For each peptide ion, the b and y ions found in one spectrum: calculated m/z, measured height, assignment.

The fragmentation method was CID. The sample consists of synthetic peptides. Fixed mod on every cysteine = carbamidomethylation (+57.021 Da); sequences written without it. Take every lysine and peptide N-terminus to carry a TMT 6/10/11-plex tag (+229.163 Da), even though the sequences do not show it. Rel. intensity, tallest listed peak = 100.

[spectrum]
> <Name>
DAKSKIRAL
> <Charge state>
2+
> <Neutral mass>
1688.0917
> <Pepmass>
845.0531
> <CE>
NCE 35
mz 345.197 abund 2 (b1)
mz 359.240 abund 1 (y3)
mz 637.440 abund 1 (y7 2+)
mz 665.937 abund 2 (b6 2+)
mz 672.958 abund 100 (y8 2+)
mz 743.987 abund 7 (b7 2+)
mz 773.492 abund 2 (b3)
mz 779.506 abund 10 (b8 2+)
mz 829.582 abund 3 (y5)
mz 916.614 abund 3 (y6)
mz 1344.909 abund 4 (y8)

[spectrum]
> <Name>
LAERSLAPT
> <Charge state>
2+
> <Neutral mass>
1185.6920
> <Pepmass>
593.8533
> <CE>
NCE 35
mz 217.118 abund 25 (y2)
mz 288.155 abund 4 (y3)
mz 343.254 abund 12 (b1)
mz 350.221 abund 11 (b4 2+)
mz 393.737 abund 12 (b5 2+)
mz 414.291 abund 7 (b2)
mz 422.730 abund 1 (y8 2+)
mz 450.279 abund 22 (b6 2+)
mz 485.798 abund 60 (b7 2+)
mz 488.271 abund 1 (y5)
mz 534.324 abund 73 (b8 2+)
mz 543.334 abund 100 (b3)
mz 644.373 abund 14 (y6)
mz 699.435 abund 3 (b4)
mz 773.415 abund 6 (y7)
mz 786.467 abund 1 (b5)
mz 844.452 abund 27 (y8)
mz 899.551 abund 7 (b6)
mz 970.588 abund 35 (b7)

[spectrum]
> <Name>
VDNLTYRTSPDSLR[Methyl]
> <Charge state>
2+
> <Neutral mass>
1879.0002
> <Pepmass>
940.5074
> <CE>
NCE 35
mz 389.251 abund 34 (y3)
mz 444.266 abund 13 (b2)
mz 558.308 abund 3 (b3)
mz 601.330 abund 3 (y5)
mz 671.393 abund 3 (b4)
mz 688.362 abund 4 (y6)
mz 718.878 abund 100 (y12 2+)
mz 746.386 abund 14 (b11 2+)
mz 772.440 abund 3 (b5)
mz 776.392 abund 4 (y13 2+)
mz 789.410 abund 7 (y7)
mz 846.444 abund 6 (b13 2+)
mz 1091.605 abund 3 (b7)
mz 1192.652 abund 2 (b8)
mz 1279.684 abund 2 (b9)
mz 1376.737 abund 1 (b10)
mz 1436.749 abund 5 (y12)
mz 1491.764 abund 38 (b11)
mz 1578.796 abund 1 (b12)
mz 1691.880 abund 4 (b13)

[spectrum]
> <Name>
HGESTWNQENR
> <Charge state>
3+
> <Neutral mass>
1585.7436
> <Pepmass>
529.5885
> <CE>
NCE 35
mz 175.119 abund 9 (y1)
mz 212.629 abund 1 (b2 2+)
mz 273.635 abund 3 (y4 2+)
mz 277.150 abund 14 (b3 2+)
mz 289.162 abund 13 (y2)
mz 320.666 abund 8 (b4 2+)
mz 330.657 abund 8 (y5 2+)
mz 367.229 abund 6 (b1)
mz 371.190 abund 16 (b5 2+)
mz 418.204 abund 23 (y3)
mz 424.251 abund 25 (b2)
mz 464.230 abund 40 (b6 2+)
mz 474.220 abund 11 (y7 2+)
mz 517.736 abund 100 (y8 2+)
mz 521.251 abund 57 (b7 2+)
mz 546.263 abund 20 (y4)
mz 553.293 abund 15 (b3)
mz 585.281 abund 29 (b8 2+)
mz 610.768 abund 4 (y10 2+)
mz 640.325 abund 16 (b4)
mz 649.802 abund 10 (b9 2+)
mz 660.306 abund 61 (y5)
mz 706.823 abund 14 (b10 2+)
mz 741.373 abund 30 (b5)
mz 846.385 abund 16 (y6)
mz 927.452 abund 6 (b6)
mz 1034.465 abund 2 (y8)
mz 1041.495 abund 2 (b7)

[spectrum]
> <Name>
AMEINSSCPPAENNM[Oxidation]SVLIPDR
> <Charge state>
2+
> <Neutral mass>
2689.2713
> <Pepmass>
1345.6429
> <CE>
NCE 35
mz 387.199 abund 13 (y3)
mz 432.248 abund 3 (b2)
mz 500.283 abund 10 (y4)
mz 561.290 abund 37 (b3)
mz 613.367 abund 17 (y5)
mz 674.374 abund 27 (b4)
mz 712.435 abund 7 (y6)
mz 788.417 abund 33 (b5)
mz 799.467 abund 13 (y7)
mz 875.449 abund 23 (b6)
mz 946.503 abund 3 (y8)
mz 962.481 abund 27 (b7)
mz 1060.546 abund 7 (y9)
mz 1065.501 abund 3 (y19 2+)
mz 1122.512 abund 100 (b8)
mz 1174.589 abund 17 (y10)
mz 1195.543 abund 3 (y21 2+)
mz 1219.565 abund 7 (b9)
mz 1303.631 abund 13 (y11)
mz 1316.618 abund 7 (b10)
mz 1374.668 abund 7 (y12)
mz 1387.655 abund 10 (b11)
mz 1471.721 abund 10 (y13)
mz 1516.697 abund 20 (b12)
mz 1568.774 abund 83 (y14)
mz 1630.740 abund 7 (b13)
mz 1728.804 abund 13 (y15)
mz 1744.783 abund 7 (b14)
mz 1815.836 abund 10 (y16)
mz 1902.868 abund 7 (y17)

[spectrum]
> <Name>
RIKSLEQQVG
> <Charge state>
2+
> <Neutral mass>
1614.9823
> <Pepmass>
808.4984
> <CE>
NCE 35
mz 386.271 abund 2 (b1)
mz 528.868 abund 4 (b5 2+)
mz 593.390 abund 16 (b6 2+)
mz 657.419 abund 20 (b7 2+)
mz 721.448 abund 100 (b8 2+)
mz 760.384 abund 2 (y7)
mz 770.982 abund 32 (b9 2+)
mz 856.613 abund 2 (b3)
mz 1056.729 abund 2 (b5)
mz 1117.641 abund 1 (y8)
mz 1185.772 abund 5 (b6)
mz 1230.725 abund 2 (y9)
mz 1313.831 abund 3 (b7)
mz 1441.889 abund 3 (b8)

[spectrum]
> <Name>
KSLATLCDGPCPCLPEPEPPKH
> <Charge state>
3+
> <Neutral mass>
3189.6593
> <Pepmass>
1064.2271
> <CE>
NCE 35
mz 354.224 abund 8 (y4 2+)
mz 429.794 abund 2 (b4 2+)
mz 467.271 abund 6 (y6 2+)
mz 480.318 abund 3 (b5 2+)
mz 513.335 abund 4 (y2)
mz 536.860 abund 4 (b6 2+)
mz 580.319 abund 5 (y8 2+)
mz 587.428 abund 4 (b1)
mz 610.387 abund 5 (y3)
mz 616.875 abund 3 (b7 2+)
mz 636.861 abund 3 (y9 2+)
mz 674.460 abund 60 (b2)
mz 702.900 abund 7 (b9 2+)
mz 707.440 abund 61 (y4)
mz 751.426 abund 4 (b10 2+)
mz 765.403 abund 13 (y11 2+)
mz 787.544 abund 5 (b3)
mz 831.441 abund 32 (b11 2+)
mz 836.483 abund 3 (y5)
mz 845.418 abund 5 (y12 2+)
mz 858.581 abund 6 (b4)
mz 879.968 abund 2 (b12 2+)
mz 893.945 abund 4 (y13 2+)
mz 922.455 abund 54 (y14 2+)
mz 933.536 abund 50 (y6)
mz 959.983 abund 54 (b13 2+)
mz 979.969 abund 2 (y15 2+)
mz 1016.525 abund 84 (b14 2+)
mz 1072.713 abund 7 (b6)
mz 1116.526 abund 2 (y17 2+)
mz 1129.573 abund 36 (b16 2+)
mz 1159.631 abund 100 (y8)
mz 1167.050 abund 1 (y18 2+)
mz 1232.744 abund 5 (b7)
mz 1242.620 abund 26 (b18 2+)
mz 1272.715 abund 7 (y9)
mz 1291.147 abund 1 (b19 2+)
mz 1302.627 abund 2 (y21 2+)
mz 1347.771 abund 63 (b8)
mz 1404.792 abund 9 (b9)
mz 1432.746 abund 2 (y10)
mz 1518.302 abund 8 (b21 2+)
mz 1529.798 abund 11 (y11)
mz 1661.875 abund 10 (b11)
mz 1689.829 abund 1 (y12)
mz 1843.903 abund 7 (y14)